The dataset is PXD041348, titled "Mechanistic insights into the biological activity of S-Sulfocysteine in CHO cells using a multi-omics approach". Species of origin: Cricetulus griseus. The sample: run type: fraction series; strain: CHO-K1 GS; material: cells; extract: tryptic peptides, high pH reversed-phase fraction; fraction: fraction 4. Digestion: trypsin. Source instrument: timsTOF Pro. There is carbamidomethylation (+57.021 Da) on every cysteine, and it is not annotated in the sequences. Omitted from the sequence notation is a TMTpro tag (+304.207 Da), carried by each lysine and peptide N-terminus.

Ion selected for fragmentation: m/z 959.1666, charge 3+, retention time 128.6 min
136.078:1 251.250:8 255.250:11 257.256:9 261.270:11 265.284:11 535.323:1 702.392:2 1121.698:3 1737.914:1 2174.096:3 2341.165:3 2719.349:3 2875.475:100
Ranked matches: {"MVPGKPMCVESFSDYPPLGR": "low"}
Fragment ions:
  702.392 y6+
  2341.165 y18+
  535.323 b2+
  1121.698 b5+
  2174.096 b14+
  2875.475 precursor+
  136.078 imm(Y)